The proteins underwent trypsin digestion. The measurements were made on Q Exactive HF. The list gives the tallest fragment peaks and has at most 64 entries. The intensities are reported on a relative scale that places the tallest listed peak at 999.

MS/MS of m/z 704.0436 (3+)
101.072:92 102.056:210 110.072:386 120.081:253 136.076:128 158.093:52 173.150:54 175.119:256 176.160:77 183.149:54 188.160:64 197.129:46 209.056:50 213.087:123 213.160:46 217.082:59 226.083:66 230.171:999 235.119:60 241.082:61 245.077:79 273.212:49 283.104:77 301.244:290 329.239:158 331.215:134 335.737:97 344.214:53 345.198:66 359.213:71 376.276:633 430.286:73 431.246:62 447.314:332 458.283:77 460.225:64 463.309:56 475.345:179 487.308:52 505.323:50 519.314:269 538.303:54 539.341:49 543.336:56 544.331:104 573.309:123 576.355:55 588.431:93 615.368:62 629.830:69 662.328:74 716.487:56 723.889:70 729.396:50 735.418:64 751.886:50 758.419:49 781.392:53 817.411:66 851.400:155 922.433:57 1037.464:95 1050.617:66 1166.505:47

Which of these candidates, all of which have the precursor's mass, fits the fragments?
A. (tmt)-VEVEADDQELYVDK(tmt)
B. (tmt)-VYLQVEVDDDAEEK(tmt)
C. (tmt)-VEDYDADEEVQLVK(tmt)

Selected: C, (tmt)-VEDYDADEEVQLVK(tmt).

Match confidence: 90%
Labelled peaks: y1 376.276; y2 475.345; y3 588.431; y4 716.487; b1 329.239; b2 458.283; b3 573.309; b5 851.400; b6 922.433; b7 1037.464; b8 1166.505; a1 301.244; a2 430.286; imm(Q) 101.072; imm(E) 102.056; imm(Y) 136.076; whole tag 230.171